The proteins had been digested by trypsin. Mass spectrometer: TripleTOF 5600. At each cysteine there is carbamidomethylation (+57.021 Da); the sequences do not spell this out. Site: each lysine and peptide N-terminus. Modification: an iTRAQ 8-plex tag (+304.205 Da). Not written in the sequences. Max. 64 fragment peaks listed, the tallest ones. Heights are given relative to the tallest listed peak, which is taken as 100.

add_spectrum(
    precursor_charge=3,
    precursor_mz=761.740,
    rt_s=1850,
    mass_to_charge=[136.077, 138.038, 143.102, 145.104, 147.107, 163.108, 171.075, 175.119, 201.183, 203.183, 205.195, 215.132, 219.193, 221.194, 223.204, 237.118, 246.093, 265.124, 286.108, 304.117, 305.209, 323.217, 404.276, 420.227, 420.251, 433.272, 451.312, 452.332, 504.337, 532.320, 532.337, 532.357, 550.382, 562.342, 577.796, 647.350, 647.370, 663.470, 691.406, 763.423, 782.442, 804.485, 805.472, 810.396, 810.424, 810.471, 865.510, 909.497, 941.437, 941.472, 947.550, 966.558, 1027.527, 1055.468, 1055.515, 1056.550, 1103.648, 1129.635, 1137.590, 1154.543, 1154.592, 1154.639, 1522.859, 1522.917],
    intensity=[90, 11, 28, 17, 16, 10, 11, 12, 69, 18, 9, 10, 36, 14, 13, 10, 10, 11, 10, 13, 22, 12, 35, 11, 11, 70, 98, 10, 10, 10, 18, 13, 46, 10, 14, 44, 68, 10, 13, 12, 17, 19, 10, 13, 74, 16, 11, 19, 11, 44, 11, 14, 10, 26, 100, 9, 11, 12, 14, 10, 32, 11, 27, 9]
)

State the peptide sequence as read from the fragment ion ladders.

The neutral mass calculated from the precursor m/z 761.740 and charge 3+ is 2282.198 Da.

From the C-terminus, the y series, with water plus one proton (19.018) as its origin:
y1 451.312: +432.294 = K(+304.21)
y2 550.382: +99.070 = V
y3 663.470: +113.088 = L/I
y? 966.558: +303.088 = residues not identified by this step
y? 1129.635: +163.077 = Y
Going from the last y ion to the whole peptide (MH+): 1153.57 = residues not identified by this step

Beginning at a proton (1.007), read the b ions from the N-terminus:
b1 433.272: +432.265 = Q with the terminal +304.21
b2 532.337: +99.065 = V
b3 647.370: +115.033 = D
b4 810.424: +163.054 = Y
b5 941.472: +131.048 = M
b6 1055.515: +114.043 = N
b7 1154.592: +99.077 = V

Sequence with mass gaps: QVDYMNVY<303.088>LVK. Leu and Ile weigh the same, so both are written L.

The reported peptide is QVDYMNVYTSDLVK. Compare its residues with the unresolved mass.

The gap of 303.088 is TSD, calculated 303.107.
The peptide's calculated mass is 2282.208 Da.

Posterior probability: 99%
Peak labels: immonium Y 136.08, b1 433.27, y1 451.31, a2 504.34, b2 532.34, y2 550.38, b3 647.37, y3 663.47, b4 810.42, b5 941.47, y6 966.56, b6 1055.52, y7 1129.64, b7 1154.59